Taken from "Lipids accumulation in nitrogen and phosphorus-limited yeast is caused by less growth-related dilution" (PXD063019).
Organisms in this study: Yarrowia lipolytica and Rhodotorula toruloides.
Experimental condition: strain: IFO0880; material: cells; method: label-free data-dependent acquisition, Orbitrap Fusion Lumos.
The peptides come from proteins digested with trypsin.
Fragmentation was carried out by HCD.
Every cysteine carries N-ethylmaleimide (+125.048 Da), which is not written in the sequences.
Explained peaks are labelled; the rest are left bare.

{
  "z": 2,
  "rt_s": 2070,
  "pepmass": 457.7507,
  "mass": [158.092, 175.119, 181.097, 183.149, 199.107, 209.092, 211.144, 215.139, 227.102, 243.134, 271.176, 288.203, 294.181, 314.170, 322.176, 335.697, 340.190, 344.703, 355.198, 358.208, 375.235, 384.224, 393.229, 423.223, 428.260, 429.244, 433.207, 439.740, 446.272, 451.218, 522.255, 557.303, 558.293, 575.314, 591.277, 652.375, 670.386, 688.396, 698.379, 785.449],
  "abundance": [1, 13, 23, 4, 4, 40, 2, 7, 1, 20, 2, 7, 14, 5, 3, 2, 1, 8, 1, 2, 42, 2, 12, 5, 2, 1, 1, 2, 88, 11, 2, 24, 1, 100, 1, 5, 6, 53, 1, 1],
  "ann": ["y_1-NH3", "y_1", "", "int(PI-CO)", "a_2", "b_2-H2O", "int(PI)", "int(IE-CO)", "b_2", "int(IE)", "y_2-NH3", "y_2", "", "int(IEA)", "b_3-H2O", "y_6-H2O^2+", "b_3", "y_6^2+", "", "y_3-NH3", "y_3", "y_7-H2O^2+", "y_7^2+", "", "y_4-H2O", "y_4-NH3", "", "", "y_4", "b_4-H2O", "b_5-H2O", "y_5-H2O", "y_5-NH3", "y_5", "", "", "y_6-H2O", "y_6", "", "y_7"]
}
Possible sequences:
1. EPIEASIR 99%
Chemical formula: C39H67N11O14 | Explained intensity: 90% | Cleavages seen: 7 of 7 | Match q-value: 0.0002 | Observed mass: 913.487 Da | Order not shown by the fragments: none